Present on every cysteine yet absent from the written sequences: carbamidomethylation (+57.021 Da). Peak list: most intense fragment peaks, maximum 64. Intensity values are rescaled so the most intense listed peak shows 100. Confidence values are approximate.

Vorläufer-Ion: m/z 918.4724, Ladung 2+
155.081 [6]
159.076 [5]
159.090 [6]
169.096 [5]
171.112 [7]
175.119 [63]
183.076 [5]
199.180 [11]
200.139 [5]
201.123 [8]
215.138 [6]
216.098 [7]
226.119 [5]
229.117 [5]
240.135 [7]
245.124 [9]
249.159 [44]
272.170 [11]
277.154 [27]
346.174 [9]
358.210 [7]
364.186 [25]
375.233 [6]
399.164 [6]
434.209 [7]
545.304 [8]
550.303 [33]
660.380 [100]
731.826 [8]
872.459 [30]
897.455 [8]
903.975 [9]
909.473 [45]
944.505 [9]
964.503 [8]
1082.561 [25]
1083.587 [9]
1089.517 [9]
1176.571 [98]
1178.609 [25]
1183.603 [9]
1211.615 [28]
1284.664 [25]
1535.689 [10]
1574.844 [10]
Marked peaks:
660.380  y5
1176.571  b10
175.119  y1
909.473  p-18^2
249.159  a2
550.303  y9^2
872.459  y7
1211.615  y10-17
277.154  b2
364.186  b3
245.124  y2-17
346.174  b3-18
201.123  LS internal
358.210  y3-17
399.164  PDW internal
375.233  y3
159.090  imm W
Call: LYSMIEARPDWVLSR - 99%
Formula: C83H130N22O23S
Monoisotopic mass: 1834.9400 Da
Share of listed intensity explained: 68%
Bonds covered: 7 of 14
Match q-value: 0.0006
Source protein: Isoleucine--tRNA ligase (ileS, Q5LNR7)
Species: Ruegeria pomeroyi
Measured neutral mass: 1834.930 Da
Order not fixed by the main ion series: L1-Y2, M4-E6, A7-R8, P9-D10, W11-V12, L13-S14
Probably mixed in: GASSSYTTNFYLAAIDR [z=2] - b3 216.098, y5 545.304, y9 1082.561, y10 1183.603, y11 1284.664

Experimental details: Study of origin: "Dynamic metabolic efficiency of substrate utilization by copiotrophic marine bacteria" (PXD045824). The study's record names Alteromonas macleodii and Ruegeria pomeroyi DSS-3. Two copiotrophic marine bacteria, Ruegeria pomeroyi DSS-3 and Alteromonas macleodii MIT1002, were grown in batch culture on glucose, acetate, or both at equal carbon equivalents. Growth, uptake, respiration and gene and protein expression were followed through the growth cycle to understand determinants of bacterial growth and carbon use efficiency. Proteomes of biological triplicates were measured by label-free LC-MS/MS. Recorded for this sample: strain: DSS-3; material: cells; medium: acetate. Protease used: trypsin. Which instrument? Orbitrap Fusion.